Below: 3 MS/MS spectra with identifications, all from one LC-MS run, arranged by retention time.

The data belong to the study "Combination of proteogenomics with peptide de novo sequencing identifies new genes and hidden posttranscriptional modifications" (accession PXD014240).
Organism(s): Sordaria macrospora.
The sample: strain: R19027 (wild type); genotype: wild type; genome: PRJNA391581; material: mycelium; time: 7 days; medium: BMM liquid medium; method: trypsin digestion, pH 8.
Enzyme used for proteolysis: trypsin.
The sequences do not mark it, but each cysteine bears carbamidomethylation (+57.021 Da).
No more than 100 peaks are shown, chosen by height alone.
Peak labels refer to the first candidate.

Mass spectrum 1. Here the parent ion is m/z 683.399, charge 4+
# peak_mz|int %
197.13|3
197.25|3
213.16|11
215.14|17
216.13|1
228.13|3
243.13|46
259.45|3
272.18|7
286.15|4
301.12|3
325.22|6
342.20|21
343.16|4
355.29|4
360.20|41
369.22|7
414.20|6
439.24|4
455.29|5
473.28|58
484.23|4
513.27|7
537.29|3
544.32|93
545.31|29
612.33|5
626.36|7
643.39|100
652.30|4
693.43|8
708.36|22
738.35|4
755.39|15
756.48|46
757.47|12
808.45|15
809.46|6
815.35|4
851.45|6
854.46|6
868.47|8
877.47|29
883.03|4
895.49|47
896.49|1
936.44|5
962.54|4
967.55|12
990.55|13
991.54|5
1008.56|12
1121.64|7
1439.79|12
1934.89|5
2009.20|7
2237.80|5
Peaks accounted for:
int VP: 197.13
int VI: 213.16
a2+: 215.14
b2+: 243.13
y2-NH3+: 286.15
int PVK: 325.22
b3+: 342.20
y3+: 360.20
int IAND: 414.20
b4+: 455.29
y4+: 473.28
y5+: 544.32
y6-NH3+: 626.36
y6+: 643.39
b7+: 755.39
y7+: 756.48
b8-NH3+: 851.45
b8+: 868.47
b9+: 967.55
ID: IEVIANDLVPVKPTAVDSLLVAIGQR, probability 90%
Chemical formula: C123H212N32O37 | Calculated monoisotopic mass: 2729.5691 Da | From protein: Multicopper oxidase (SMACR_09228, A0A8S8ZGI2) | Protein positions: 342-367 | Stretches of unproven order: I1-E2, A5-D7, P10-L19, G24-R26

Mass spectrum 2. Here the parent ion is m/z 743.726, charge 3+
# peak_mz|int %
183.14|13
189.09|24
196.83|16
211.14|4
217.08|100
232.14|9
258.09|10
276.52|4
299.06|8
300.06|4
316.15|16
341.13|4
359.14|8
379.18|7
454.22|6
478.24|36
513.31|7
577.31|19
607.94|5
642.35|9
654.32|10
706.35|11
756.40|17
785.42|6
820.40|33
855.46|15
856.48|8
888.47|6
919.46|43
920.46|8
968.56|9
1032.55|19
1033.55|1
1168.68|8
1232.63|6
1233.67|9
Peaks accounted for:
a2+: 189.09
int PL: 211.14
b2+: 217.08
y2+: 232.14
int PC: 258.09
b3+: 316.15
int PCT: 359.14
y3+: 379.18
y4+: 478.24
y5-CH4SO+: 513.31
y5+: 577.31
y6-CH4SO+: 642.35
y6+: 706.35
y7-CH4SO+: 756.40
y7+: 820.40
y8-CH4SO+: 855.46
y8+: 919.46
y8+ 13C: 920.46
y9-CH4SO+: 968.56
y9+: 1032.55
y9+ 13C: 1033.55
ID: SEVPLPCTISLIVNEVVM[+15.9949]GR, probability 99%
Chemical formula: C96H165N25O31S2 | Calculated monoisotopic mass: 2228.1545 Da | From protein: Tyrosinase copper-binding domain-containing protein (SMACR_07902, A0A8S8ZUY8) | Protein positions: 316-335 | Stretches of unproven order: S1-E2, P4-L11, G19-R20

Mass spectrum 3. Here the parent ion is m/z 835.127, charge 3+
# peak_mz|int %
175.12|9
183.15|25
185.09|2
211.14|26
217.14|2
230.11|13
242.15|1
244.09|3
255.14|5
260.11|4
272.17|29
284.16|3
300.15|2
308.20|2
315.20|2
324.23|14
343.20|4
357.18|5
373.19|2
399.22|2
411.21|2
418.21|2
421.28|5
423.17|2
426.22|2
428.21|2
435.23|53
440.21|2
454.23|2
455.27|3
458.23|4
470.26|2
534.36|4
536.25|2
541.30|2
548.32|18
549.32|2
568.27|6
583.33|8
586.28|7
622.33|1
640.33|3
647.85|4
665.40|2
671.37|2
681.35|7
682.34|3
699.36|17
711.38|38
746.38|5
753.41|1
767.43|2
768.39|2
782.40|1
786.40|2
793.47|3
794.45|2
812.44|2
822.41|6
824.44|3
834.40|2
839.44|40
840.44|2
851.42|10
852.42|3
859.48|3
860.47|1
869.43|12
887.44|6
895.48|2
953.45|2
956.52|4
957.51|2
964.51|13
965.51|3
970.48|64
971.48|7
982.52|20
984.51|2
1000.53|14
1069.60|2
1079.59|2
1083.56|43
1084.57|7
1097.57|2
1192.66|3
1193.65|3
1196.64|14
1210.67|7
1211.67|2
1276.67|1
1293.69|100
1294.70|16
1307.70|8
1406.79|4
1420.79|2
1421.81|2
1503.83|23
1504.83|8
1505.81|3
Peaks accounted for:
y1+: 175.12
int LP-CO: 183.15
int LP: 211.14
b3+: 230.11
int QL: 242.15
int DQ: 244.09
y2-NH3+: 255.14
int MQ: 260.11
y2+: 272.17
int ALD: 300.15
int PLP: 308.20
a4+: 315.20
int LPL: 324.23
b4+: 343.20
int LDQ: 357.18
int LMQ: 373.19
y3-NH3+: 418.21
int LPLP: 421.28
int MQY: 423.17
int ALDQ: 428.21
y3+: 435.23
b5-H2O+: 440.21
int PLLM: 455.27
b5+: 458.23
int LDQL: 470.26
int PLPLL: 534.36
int LMQY: 536.25
y4+: 548.32
y4+ 13C: 549.32
b6-H2O+: 568.27
int PLLMQ: 583.33
b6+: 586.28
int PLPLLM: 665.40
a7+: 671.37
b7-H2O+: 681.35
b7-NH3+: 682.34
b7+: 699.36
y5+: 711.38
int PLLMQY: 746.38
b8-H2O+: 768.39
b8+: 786.40
y6-NH3+: 822.41
y6+: 839.44
y6+ 13C: 840.44
b9-H2O+: 869.43
b9+: 887.44
y7-NH3+: 953.45
y7+: 970.48
y7+ 13C: 971.48
b10-H2O+: 982.52
b10+: 1000.53
y8+: 1083.56
y8+ 13C: 1084.57
b11+: 1097.57
b12-H2O+: 1192.66
b12-NH3+: 1193.65
y9+: 1196.64
b12+: 1210.67
b12+ 13C: 1211.67
y10-NH3+: 1276.67
y10+: 1293.69
y10+ 13C: 1294.70
b13+: 1307.70
y11+: 1406.79
b14+: 1420.79
y12+: 1503.83
y12+ 13C: 1504.83
ID: SAALDQLSTLPLPLLMQYIYPR, probability 99%
Chemical formula: C116H187N27O32S | Calculated monoisotopic mass: 2502.3556 Da | From protein: Protein transport protein SEC24 (SMACR_03493, A0A8S8ZGI0) | Protein positions: 766-787 | Stretches of unproven order: S1-A3